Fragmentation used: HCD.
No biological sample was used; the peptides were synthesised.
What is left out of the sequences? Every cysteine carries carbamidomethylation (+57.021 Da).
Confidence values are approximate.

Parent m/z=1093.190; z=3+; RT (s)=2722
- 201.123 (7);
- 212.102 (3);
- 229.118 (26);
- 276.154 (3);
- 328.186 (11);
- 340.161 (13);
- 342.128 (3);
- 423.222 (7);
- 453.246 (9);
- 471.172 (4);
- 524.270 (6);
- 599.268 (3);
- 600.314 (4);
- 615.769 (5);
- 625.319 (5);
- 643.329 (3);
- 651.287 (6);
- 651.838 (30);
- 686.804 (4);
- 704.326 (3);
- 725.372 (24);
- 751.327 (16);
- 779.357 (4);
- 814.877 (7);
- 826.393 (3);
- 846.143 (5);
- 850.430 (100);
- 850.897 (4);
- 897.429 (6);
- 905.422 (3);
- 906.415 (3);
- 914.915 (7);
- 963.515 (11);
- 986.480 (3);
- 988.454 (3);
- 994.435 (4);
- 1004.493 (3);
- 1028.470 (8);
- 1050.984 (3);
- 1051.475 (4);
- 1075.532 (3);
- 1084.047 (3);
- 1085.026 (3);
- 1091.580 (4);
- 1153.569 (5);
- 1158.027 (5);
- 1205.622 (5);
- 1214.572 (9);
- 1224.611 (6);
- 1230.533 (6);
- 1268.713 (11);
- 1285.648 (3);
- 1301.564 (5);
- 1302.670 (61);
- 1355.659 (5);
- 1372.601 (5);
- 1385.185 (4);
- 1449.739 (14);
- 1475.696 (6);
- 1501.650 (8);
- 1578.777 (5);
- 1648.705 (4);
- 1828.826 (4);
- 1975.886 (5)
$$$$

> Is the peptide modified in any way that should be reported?
No, none to report.

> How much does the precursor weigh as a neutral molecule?
Mass (neutral) 3276.548 Da, computed as (m/z − 1.00728) × 3.

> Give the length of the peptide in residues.
29 amino acid residues.

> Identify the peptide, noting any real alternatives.
DLVPDEEKNLAMSDAAEFPNQIPQTTFEK, 99%

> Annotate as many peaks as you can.
201.123  a2
212.102  internal PN
229.118  b2
276.154  y2
328.186  b3
340.161  internal PNQ
342.128  internal PDE
423.222  y3
453.246  internal PNQI
471.172  internal PDEE
524.270  y4
599.268  internal PDEEK
625.319  y5
643.329  y11-NH3^2
651.838  y11^2
704.326  internal PQTTFE
725.372  y12^2
779.357  b14^2
814.877  b15^2
850.430  y7
914.915  b17^2
963.515  y8
988.454  b18^2
1028.470  b19-NH3^2
1091.580  y9
1153.569  b10
1158.027  b21^2
1205.622  y10
1214.572  b22^2
1224.611  b11
1285.648  y11-NH3
1302.670  y11
1355.659  b12
1449.739  y12
1475.696  y26^2
1578.777  y13
1828.826  b17
1975.886  b18